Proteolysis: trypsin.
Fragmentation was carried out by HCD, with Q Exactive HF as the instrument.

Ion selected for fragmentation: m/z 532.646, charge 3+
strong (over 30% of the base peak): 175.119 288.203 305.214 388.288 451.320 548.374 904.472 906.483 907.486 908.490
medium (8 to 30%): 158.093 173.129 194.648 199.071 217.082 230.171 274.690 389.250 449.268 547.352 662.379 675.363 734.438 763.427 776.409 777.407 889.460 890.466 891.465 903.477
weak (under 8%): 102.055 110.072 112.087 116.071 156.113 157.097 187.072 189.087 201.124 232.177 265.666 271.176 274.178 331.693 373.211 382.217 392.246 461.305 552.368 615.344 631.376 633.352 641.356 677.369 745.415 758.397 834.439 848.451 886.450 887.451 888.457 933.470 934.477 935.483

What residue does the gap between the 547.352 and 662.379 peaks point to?
The gap equals 115.027 and corresponds to aspartate (D), which has a residue mass of 115.027.

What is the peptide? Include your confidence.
{"NK[TMTpro]DTVGEPK[TMTpro]": "99%"}

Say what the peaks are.
m/z 102.06: imm E
m/z 265.67: b2-NH3++
m/z 274.18: b2++
m/z 274.69: y2++
m/z 305.21: intact tag
m/z 331.69: b3++
m/z 373.21: b4-H2O++
m/z 382.22: b4++
m/z 451.32: y1+
m/z 547.35: b2+
m/z 548.37: y2+
m/z 662.38: b3+
m/z 734.44: y4+
m/z 745.42: b4-H2O+
m/z 763.43: b4+

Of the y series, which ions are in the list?
y1, y2 and y4.

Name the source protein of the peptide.
Protein disulfide isomerase-like 1-1 (PDIL1-1, Q9XI01), residues 480 to 488; the same sequence is also encoded elsewhere (other genes: 3).

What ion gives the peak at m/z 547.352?
The m/z 547.352 peak is b2+, meaning the first 2 residues (NK), charge 1+.

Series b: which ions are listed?
b2, b3 and b4.